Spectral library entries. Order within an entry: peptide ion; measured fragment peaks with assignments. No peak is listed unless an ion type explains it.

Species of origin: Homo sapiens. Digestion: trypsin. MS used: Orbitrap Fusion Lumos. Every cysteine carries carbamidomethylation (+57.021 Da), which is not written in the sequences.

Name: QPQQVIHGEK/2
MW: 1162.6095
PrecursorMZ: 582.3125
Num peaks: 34
110.071 28 immonium H
129.102 99 y1-H2O
130.086 26 y1-NH3
147.113 76 y1
198.124 10 a2
208.108 92 b2-H2O
209.092 52 b2-NH3
257.124 29 int QQ
258.145 15 y2-H2O
276.155 12 y2
333.176 186 y3
337.150 95 b3-NH3
354.177 54 b3
435.733 27 b8-H2O 2+
437.216 14 int IHGE
452.226 11 y4-H2O
460.750 49 y8-H2O 2+
461.247 51 y8-NH3 2+
465.208 99 b4-NH3
470.235 183 y4
500.254 74 b9-H2O 2+
509.258 38 b9 2+
518.286 20 y9 2+
564.281 72 b5-NH3
573.303 999 parent-H2O 2+
676.380 32 b6-H2O
682.387 81 y6
793.421 31 y7-NH3
810.447 37 y7
813.438 37 b7-H2O
921.481 37 y8-NH3
938.505 78 y8
1000.488 43 b9-NH3
1017.505 13 b9
Chance of being right: 99%

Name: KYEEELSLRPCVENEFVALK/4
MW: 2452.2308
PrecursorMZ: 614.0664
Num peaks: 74
120.081 357 immonium F
129.102 367 y1-H2O
130.086 88 y1-NH3
136.076 50 immonium Y
147.113 282 y1
171.113 39 int VA
173.129 50 int LS-CO
201.124 56 int LS
216.098 41 int EN-CO
219.149 47 int FV-CO
226.082 113 int EN-H2O
244.093 125 int EN
247.144 71 int FV
258.091 50 int PC
260.197 243 y2
292.166 93 b2
293.113 43 int YE
318.181 123 int FVA
331.234 586 y3
357.224 44 int SLR
388.135 48 int EEE
391.162 66 int NEF
403.198 62 b3-H2O
421.208 87 b3
430.303 520 y4
440.208 62 b7 2+
486.202 43 int PCVE
490.228 40 int NEFV
532.240 80 b4-H2O
550.251 223 b4
574.802 213 b9 2+
577.371 707 y5
626.296 62 b15 3+
651.298 49 a5
661.284 133 b5-H2O
679.294 877 b5
688.406 59 y6-H2O
694.337 86 b11-H2O 2+
694.836 105 b11-NH3 2+
703.344 999 b11 2+
706.414 297 y6
722.868 42 y12-NH3 2+
731.380 49 y12 2+
743.872 67 b12-H2O 2+
744.372 74 b12-NH3 2+
752.878 629 b12 2+
774.367 40 b6-H2O
779.412 112 y13-NH3 2+
787.923 129 y13 2+
788.425 147 y13 2+ isotope
792.379 242 b6
803.430 100 y7-NH3
808.394 38 b13-H2O 2+
808.893 42 b13-NH3 2+
817.399 483 b13 2+
820.458 762 y7
822.927 410 y14-NH3 2+
831.438 566 y14 2+
861.400 55 b7-H2O
865.418 50 b14-H2O 2+
865.912 78 b14-NH3 2+
874.420 322 b14 2+
879.472 55 y15-NH3 2+
879.970 73 y15-NH3 2+ isotope
887.980 86 y15 2+
929.936 47 b15-H2O 2+
930.433 109 b15-NH3 2+
931.489 58 y8-H2O
932.479 138 y8-NH3
938.942 245 b15 2+
949.500 191 y8
1003.966 56 b16-NH3 2+
1012.475 65 b16 2+
1148.597 81 b9
Chance of being right: 99%